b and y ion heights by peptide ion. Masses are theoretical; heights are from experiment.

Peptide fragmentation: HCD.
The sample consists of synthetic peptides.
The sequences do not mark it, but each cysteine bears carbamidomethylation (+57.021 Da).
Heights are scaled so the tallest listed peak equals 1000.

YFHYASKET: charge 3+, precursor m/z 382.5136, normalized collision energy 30
448.198; 1000 b3 / 418.201; 870 y7^2 / 698.336; 550 y6 / 120.066; 520 y1 / 464.235; 370 y4 /
491.735; 360 y8^2 / 349.671; 310 y6^2 / 535.272; 290 y5 / 377.203; 240 y3 / 249.108; 70 y2 /
224.603; 50 b3^2 / 611.261; 40 b4 / 682.298; 40 b5 / 835.394; 30 y7 / 769.330; 20 b6 /
306.134; 10 b4^2 / 385.169; 10 b6^2

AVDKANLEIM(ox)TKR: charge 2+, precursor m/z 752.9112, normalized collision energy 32
1091.588; 1000 y9 / 175.119; 958 y1 / 1020.551; 862 y8 / 485.272; 840 b5 / 667.858; 830 y11^2 /
712.399; 776 b7 / 171.113; 553 b2 / 793.424; 542 y6 / 610.345; 532 y10^2 / 664.381; 394 y5 /
414.235; 372 b4 / 906.508; 340 y7 / 286.140; 202 b3 / 551.297; 181 y4 / 303.214; 170 y2 /
546.298; 170 y9^2 / 599.315; 170 b6 / 1334.710; 160 y11

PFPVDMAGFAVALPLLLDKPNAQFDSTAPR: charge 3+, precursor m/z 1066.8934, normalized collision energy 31
1203.575; 1000 y11 / 245.128; 490 b2 / 942.005; 480 y17^2 / 531.289; 470 y5 / 1331.670; 340 y12 /
1883.002; 290 y17 / 1446.697; 240 y13 / 666.339; 190 y12^2 / 1559.781; 170 y14 / 1119.118; 160 y21^2 /
1083.599; 140 y20^2 / 1221.163; 140 y23^2 / 441.250; 130 b4 / 556.277; 120 b5 / 998.552; 120 b19^2 /
1034.065; 120 y19^2 / 1256.682; 120 y24^2 / 1192.652; 100 y22^2 / 272.172; 90 y2 / 602.291; 80 y11^2 /
342.181; 70 b3 / 646.315; 70 y6 / 793.384; 70 y7 / 992.480; 70 y9 / 1033.481; 70 b10 /
1106.522; 70 y10 / 1672.865; 70 y15 / 175.119; 60 y1 / 758.354; 60 b7 / 780.394; 60 y14^2 /
921.442; 60 y8 / 687.317; 50 b6 / 836.936; 50 y15^2 / 1379.715; 50 y26^2 / 444.257; 30 y4 /
1322.202; 30 y25^2 / 343.209; 20 y3 / 723.852; 20 y13^2 / 815.376; 20 b8 / 962.444; 20 b9 /
1316.671; 20 b13 / 1477.776; 20 y28^2

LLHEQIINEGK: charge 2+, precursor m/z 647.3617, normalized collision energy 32
534.278; 1000 y9^2 / 930.489; 270 y8 / 204.134; 260 y2 / 364.234; 230 b3 / 621.336; 170 b5 /
447.220; 160 y4 / 734.420; 140 b6 / 801.446; 130 y7 / 560.304; 120 y5 / 1067.548; 120 y9 /
590.820; 110 y10^2 / 673.388; 90 y6 / 333.177; 70 y3 / 147.113; 60 y1 / 493.277; 60 b4 /
847.504; 60 b7 / 227.175; 30 b2 / 961.547; 30 b8 / 1090.589; 30 b9 / 1147.611; 10 b10

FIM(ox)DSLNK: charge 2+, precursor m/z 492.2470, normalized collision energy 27
723.338; 1000 b6 / 261.160; 310 b2 / 418.713; 210 y7^2 / 576.299; 180 y5 / 836.418; 110 y7 /
461.272; 100 y4 / 362.171; 50 y6^2 / 408.195; 50 b3 / 147.113; 40 y1 / 374.240; 20 y3 /
523.222; 20 b4 / 610.254; 20 b5

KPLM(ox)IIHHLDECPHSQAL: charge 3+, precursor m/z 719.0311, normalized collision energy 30
849.502; 1000 b7 / 652.341; 941 y6 / 493.784; 765 b8^2 / 653.796; 647 y11^2 / 1013.995; 647 y17^2 /
132.102; 471 y1 / 1056.442; 471 y9 / 607.839; 412 b10^2 / 1169.526; 412 y10 / 550.326; 353 b9^2 /
226.155; 294 b2 / 555.289; 294 y5 / 752.376; 294 b12^2 / 965.469; 235 y16^2 / 203.139; 176 y2 /
331.198; 176 y3 / 418.230; 176 y4 / 672.361; 176 b11^2 / 712.443; 176 b6 / 722.325; 176 y12^2 /
812.372; 176 y7 / 835.409; 176 y14^2 / 869.432; 176 b14^2 / 912.948; 176 b15^2 / 339.239; 118 b3 /
425.254; 118 b7^2 / 486.274; 118 b4 / 908.927; 118 y15^2 / 1306.584; 118 y11

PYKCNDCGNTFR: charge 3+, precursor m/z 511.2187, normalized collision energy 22
717.798; 1000 y11^2 / 636.266; 630 y10^2 / 389.663; 430 b6^2 / 594.299; 410 y5 / 754.330; 290 y6 /
469.678; 140 b7^2 / 537.278; 130 y4 / 377.669; 120 y6^2 / 423.235; 100 y3 / 261.123; 90 b2 /
175.119; 60 y1 / 322.187; 60 y2 / 778.319; 60 b6 / 332.150; 30 b5^2 / 869.357; 30 y7 /
1143.431; 30 y9 / 435.182; 20 y7^2 / 498.189; 20 b8^2 / 555.211; 20 b9^2 / 572.219; 20 y9^2 /
605.734; 20 b10^2

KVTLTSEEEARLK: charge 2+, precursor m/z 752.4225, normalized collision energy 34
1276.674; 1000 y11 / 1062.543; 912 y9 / 961.495; 593 y8 / 1175.627; 417 y10 / 638.841; 253 y11^2 /
487.335; 242 y4 / 745.420; 242 y6 / 1375.743; 242 y12 / 228.171; 209 b2 / 874.463; 176 y7 /
329.218; 154 b3 / 688.375; 143 y12^2 / 616.378; 121 y5 / 531.775; 110 y9^2 / 147.113; 99 y1 /
622.828; 99 b11^2 / 442.302; 88 b4 / 543.350; 55 b5 / 679.370; 55 b12^2 / 260.197; 33 y2 /
416.298; 33 y3 / 588.317; 33 y10^2

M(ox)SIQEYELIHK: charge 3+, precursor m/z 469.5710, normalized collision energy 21
530.277; 1000 y8^2 / 630.335; 917 y10^2 / 586.819; 833 y9^2 / 639.382; 667 y5 / 510.340; 583 y4 /
605.260; 583 b5 / 401.727; 500 y6^2 / 466.248; 500 y7^2 / 235.075; 250 b2 / 397.256; 250 y3 /
147.113; 167 y1 / 255.674; 167 y4^2 / 284.172; 167 y2 / 348.159; 167 b3 / 476.217; 167 b4 /
768.323; 167 b6 / 802.446; 167 y6 / 931.488; 167 y7 / 897.366; 83 b7

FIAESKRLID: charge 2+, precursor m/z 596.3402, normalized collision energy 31
931.521; 1000 y8 / 466.264; 680 y8^2 / 261.160; 460 b2 / 522.806; 270 y9^2 / 731.441; 250 y6 /
860.484; 210 y7 / 332.197; 140 b3 / 516.314; 120 y4 / 529.821; 110 b9^2 / 644.409; 70 y5 /
366.224; 50 y6^2 / 430.745; 40 y7^2 / 473.279; 40 b8^2 / 461.239; 30 b4 / 1044.605; 30 y9 /
247.129; 20 y2 / 416.737; 20 b7^2 / 548.271; 20 b5 / 832.468; 20 b7 / 945.552; 10 b8